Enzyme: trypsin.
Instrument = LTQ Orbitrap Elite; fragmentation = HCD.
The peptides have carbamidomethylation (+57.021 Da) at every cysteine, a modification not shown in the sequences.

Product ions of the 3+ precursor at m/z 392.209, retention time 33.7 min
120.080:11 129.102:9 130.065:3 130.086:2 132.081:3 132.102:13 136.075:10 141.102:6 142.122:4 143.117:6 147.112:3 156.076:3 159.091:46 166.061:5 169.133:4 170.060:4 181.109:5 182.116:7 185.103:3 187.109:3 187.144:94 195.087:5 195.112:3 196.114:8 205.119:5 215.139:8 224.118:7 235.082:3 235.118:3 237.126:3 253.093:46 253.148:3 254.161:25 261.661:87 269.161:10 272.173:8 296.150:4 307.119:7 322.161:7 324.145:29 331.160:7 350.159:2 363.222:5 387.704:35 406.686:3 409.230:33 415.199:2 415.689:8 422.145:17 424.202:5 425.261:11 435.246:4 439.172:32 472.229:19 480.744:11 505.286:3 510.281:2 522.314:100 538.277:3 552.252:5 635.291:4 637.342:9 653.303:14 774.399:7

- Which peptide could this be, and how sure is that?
  #1 TLWHDPRHI	99%

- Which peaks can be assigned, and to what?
  132.102 (y1); 269.161 (y2); 425.261 (y3); 522.314 (y4); 261.661 (y4^2+); 637.342 (y5); 774.399 (y6); 387.704 (y6^2+); 480.744 (y7^2+); 215.139 (b2); 538.277 (b4); 653.303 (b5); 505.286 (y4-NH3); 253.148 (y4-NH3^2+); 472.229 (y7-NH3^2+); 635.291 (b5-H2O); 187.144 (a2); 510.281 (a4); 253.093 (internal-HD); 254.161 (internal-PR); 296.150 (internal-WH-CO); 324.145 (internal-WH); 439.172 (internal-WHD); 159.091 (immonium W)

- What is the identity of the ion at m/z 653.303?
  m/z 653.303 is assigned as b5, that is, the first 5 residues (TLWHD), charge 1+.